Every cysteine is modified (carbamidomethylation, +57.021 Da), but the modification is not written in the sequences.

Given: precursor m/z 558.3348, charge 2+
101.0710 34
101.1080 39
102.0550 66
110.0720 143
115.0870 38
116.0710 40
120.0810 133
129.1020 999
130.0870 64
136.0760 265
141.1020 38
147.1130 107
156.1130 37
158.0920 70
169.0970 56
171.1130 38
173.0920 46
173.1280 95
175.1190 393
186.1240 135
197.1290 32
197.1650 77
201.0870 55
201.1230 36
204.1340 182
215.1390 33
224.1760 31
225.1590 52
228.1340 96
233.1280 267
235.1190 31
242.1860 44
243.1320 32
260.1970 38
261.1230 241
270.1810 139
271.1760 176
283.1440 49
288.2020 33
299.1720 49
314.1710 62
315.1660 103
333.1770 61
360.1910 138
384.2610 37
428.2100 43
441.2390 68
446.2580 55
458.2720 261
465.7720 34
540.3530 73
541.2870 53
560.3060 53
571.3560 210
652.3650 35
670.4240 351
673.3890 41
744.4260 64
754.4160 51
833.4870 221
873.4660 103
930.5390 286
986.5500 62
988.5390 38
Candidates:
#1 GKPYVLPSVR: very high, 99%
PTMs: none; Elemental formula: C52H86N14O13; Calculated mass: 1114.6499 Da; Precursor mass error: +4.6 ppm; Intensity explained: 35%; Cleavages seen: 6 of 9; Taxon: Neurospora crassa; Neutral mass: 1114.655 Da; Order not fixed by the main ion series: G1-K2, P7-V9
Ions assigned:
101.0710 34 ?
101.1080 39 imm. K
102.0550 66 ?
110.0720 143 ?
115.0870 38 ?
116.0710 40 ?
120.0810 133 ?
129.1020 999 ?
130.0870 64 ?
136.0760 265 imm. Y
141.1020 38 ?
147.1130 107 ?
156.1130 37 ?
158.0920 70 y1-NH3
169.0970 56 b2-NH3
171.1130 38 ?
173.0920 46 ?
173.1280 95 ?
175.1190 393 y1
186.1240 135 b2
197.1290 32 ?
197.1650 77 ?
201.0870 55 ?
201.1230 36 ?
204.1340 182 ?
215.1390 33 ?
224.1760 31 ?
225.1590 52 ?
228.1340 96 ?
233.1280 267 ?
235.1190 31 ?
242.1860 44 ?
243.1320 32 ?
260.1970 38 ?
261.1230 241 ?
270.1810 139 ?
271.1760 176 ?
283.1440 49 ?
288.2020 33 ?
299.1720 49 ?
314.1710 62 ?
315.1660 103 ?
333.1770 61 ?
360.1910 138 int PYV
384.2610 37 ?
428.2100 43 ?
441.2390 68 ?
446.2580 55 ?
458.2720 261 y4
465.7720 34 y8++
540.3530 73 ?
541.2870 53 ?
560.3060 53 ?
571.3560 210 y5
652.3650 35 ?
670.4240 351 y6
673.3890 41 ?
744.4260 64 ?
754.4160 51 ?
833.4870 221 y7
873.4660 103 ?
930.5390 286 y8
986.5500 62 ?
988.5390 38 ?

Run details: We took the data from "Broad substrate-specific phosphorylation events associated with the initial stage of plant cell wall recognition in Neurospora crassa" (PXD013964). This sample is of Neurospora crassa origin. The study asks how Neurospora crassa changes protein phosphorylation in the first minutes after sensing plant cell wall-related sugars. Sucrose-grown wild-type mycelium was starved briefly, then shifted for 2 min to D-galacturonic acid plus L-rhamnose, D-glucose, D-xylose, cellobiose or glucomannodextrins, or kept for 1 h without carbon, with 4 biological replicates. Global proteome and IMAC-enriched phosphoproteome were measured label-free. Sample conditions: strain: FGSC 2489; genotype: wild type; medium: Vogel's salts, pre-grown on 2% sucrose; treatment: glucomannodextrins; dose: 2 mM; time: 2 minute. Digest: trypsin. MS instrument: Q Exactive.